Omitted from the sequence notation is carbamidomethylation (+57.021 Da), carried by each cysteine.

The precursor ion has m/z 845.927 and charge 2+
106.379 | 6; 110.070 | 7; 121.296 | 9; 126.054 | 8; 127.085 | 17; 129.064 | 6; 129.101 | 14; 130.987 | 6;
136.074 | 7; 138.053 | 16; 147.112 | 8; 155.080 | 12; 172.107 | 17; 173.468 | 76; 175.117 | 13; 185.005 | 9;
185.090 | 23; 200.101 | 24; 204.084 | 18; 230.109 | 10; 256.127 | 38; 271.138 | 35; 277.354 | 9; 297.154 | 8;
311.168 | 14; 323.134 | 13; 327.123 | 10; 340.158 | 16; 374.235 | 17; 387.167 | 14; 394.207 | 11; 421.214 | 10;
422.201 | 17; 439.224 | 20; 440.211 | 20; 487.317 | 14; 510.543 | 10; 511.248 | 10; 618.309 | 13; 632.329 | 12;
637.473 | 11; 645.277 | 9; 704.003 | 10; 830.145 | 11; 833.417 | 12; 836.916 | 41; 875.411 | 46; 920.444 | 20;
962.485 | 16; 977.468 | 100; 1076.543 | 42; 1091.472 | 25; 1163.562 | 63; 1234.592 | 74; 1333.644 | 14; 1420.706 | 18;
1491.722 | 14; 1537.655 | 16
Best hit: QAASVASVGSACDLNLK
Match confidence: 99%
Calculated monoisotopic mass: 1689.8356 Da | Backbone bonds with an ion: 12 of 16 | Observed mass: 1689.839 Da
Assigned peaks:
| m/z | ion |
|---|---|
| 129.101 | y1-H2O |
| 147.112 | y1 |
| 172.107 | a2 |
| 200.101 | b2 |
| 271.138 | b3 |
| 340.158 | b4-H2O |
| 374.235 | y3 |
| 439.224 | b5-H2O |
| 440.211 | b5-NH3 |
| 487.317 | y4 |
| 511.248 | b6-NH3 |
| 833.417 | y7 |
| 836.916 | prec-H2O++ |
| 920.444 | y8 |
| 977.468 | y9 |
| 1076.543 | y10 |
| 1163.562 | y11 |
| 1234.592 | y12 |
| 1333.644 | y13 |
| 1420.706 | y14 |
| 1491.722 | y15 |

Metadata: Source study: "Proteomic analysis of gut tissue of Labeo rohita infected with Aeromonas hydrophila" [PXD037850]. The sample was prepared from Labeo rohita. Sample conditions: material: intestine tissue; treatment: vehicle (PBS injection); time: 48 hours post infection. For digestion, trypsin was used. Spectra were recorded on Orbitrap Fusion using HCD fragmentation.